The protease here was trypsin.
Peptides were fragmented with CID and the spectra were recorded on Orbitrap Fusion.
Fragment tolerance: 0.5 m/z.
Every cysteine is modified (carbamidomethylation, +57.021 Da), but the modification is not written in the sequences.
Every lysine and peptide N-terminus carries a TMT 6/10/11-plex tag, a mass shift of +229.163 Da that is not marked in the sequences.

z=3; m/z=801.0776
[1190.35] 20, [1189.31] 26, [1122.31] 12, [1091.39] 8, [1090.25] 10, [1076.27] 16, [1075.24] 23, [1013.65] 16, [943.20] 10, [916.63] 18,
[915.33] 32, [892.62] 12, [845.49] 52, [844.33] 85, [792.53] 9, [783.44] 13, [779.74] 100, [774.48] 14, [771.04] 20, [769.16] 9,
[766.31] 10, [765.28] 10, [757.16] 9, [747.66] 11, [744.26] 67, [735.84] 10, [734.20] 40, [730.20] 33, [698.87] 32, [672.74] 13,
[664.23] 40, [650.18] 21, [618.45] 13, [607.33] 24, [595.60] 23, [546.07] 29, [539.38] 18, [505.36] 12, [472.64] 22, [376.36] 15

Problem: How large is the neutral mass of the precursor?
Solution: The calculation (m/z − 1.00728) × 3 returns 2400.211 Da.

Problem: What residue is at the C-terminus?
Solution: Lysine, written K.

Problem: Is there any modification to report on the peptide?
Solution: No modifications to list.

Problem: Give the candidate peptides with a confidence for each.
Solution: FWNHEFVHCAPEIEK, probability 99%

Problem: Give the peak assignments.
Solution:
505.36,y2
595.60,b7 2+ or b12 3+
618.45,y3
664.23,b8 2+
730.20,y10 2+
744.26,b9 2+
779.74,b10 2+
844.33,y5
845.49,y5 M+1
892.62,b12 2+
915.33,y6
943.20,b5
1013.65,b14 2+
1075.24,y7
1076.27,y7 M+1
1090.25,b6
1091.39,b6 M+1
1189.31,b7
1190.35,b7 M+1